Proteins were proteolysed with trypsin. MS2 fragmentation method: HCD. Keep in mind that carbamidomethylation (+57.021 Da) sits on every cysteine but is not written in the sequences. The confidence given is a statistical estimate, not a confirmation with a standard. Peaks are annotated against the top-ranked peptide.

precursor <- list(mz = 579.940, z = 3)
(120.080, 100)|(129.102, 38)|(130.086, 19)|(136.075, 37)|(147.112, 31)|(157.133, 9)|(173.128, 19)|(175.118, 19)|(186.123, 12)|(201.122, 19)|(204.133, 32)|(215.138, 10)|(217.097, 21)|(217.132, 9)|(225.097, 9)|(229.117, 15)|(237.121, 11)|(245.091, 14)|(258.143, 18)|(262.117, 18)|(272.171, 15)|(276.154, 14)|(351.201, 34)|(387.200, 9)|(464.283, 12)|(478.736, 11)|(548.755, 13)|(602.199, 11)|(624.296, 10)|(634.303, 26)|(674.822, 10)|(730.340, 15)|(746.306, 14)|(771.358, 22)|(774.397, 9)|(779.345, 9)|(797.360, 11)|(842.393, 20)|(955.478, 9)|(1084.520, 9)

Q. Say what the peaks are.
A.
m/z 120.080: imm F
m/z 129.102: y1-H2O
m/z 130.086: y1-NH3
m/z 136.075: imm Y
m/z 147.112: y1
m/z 245.091: b2-NH3
m/z 258.143: y2-H2O
m/z 262.117: b2
m/z 276.154: y2
m/z 624.296: y11^2
m/z 634.303: y6
m/z 674.822: y12^2
m/z 730.340: y13-NH3^2
m/z 771.358: y7
m/z 842.393: y8
m/z 955.478: y9
m/z 1084.520: y10

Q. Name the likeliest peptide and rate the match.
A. FNQTYQ[+0.9840]LAHGTAEEK
Conf.: 0.99
Runners-up: -

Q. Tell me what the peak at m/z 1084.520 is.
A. The ion y10 gives the peak at m/z 1084.520; it corresponds to the last 10 residues (QLAHGTAEEK), charge 1+.

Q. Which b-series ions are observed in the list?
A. b2.